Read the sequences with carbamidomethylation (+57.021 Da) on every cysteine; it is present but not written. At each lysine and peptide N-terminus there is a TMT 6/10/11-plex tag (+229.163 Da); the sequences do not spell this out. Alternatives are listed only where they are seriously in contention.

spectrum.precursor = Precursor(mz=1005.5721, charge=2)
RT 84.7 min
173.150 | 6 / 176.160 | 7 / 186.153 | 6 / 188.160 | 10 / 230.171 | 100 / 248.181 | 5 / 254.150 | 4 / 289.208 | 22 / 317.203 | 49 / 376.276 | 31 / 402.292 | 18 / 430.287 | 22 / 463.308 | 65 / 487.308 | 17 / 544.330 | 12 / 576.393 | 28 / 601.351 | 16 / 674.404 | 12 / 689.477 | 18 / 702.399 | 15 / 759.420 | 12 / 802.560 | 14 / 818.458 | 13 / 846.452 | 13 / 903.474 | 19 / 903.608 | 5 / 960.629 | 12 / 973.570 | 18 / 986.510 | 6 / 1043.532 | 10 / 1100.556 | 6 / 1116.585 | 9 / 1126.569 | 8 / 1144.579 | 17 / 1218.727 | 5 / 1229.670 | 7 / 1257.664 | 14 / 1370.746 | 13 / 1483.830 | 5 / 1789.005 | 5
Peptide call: SLGGGTGSGM[Oxidation]GTLLISK
Conf.: firm, 99%
PTMs: oxidation on M10 | Chemical formula: C80[13C]8H154N20[15N]2O28S | Calculated mass: 2009.1233 Da | Precursor mass error: +3.2 ppm | Intensity explained: 89% | Bonds covered: 16 of 16 | Cleavage: one end was not made by the enzyme | Residues whose order the peaks leave open: none
Matched peaks: 230.171 [intact tag], 289.208 [a1], 317.203 [b1], 376.276 [y1], 402.292 [a2], 430.287 [b2], 463.308 [y2], 487.308 [b3], 544.330 [b4], 576.393 [y3], 601.351 [b5], 674.404 [a6], 689.477 [y4], 702.399 [b6], 759.420 [b7], 802.560 [y5], 818.458 [a8], 846.452 [b8], 903.474 [b9], 903.608 [y6], 960.629 [y7], 973.570 [precursor-CH4SO^2], 986.510 [b10-CH4SO], 1043.532 [b11-CH4SO], 1144.579 [b12-CH4SO], 1257.664 [b13-CH4SO], 1370.746 [b14-CH4SO], 1483.830 [b15-CH4SO]

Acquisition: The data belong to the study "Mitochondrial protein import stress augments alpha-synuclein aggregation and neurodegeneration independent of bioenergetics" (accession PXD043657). Taxonomy: Mus musculus. Recorded for this sample: material: spinal cord, Triton X-100 insoluble fraction; extract: 0.5% Triton X-100 insoluble fraction. The protease here was trypsin. Data were collected on Orbitrap Fusion Lumos.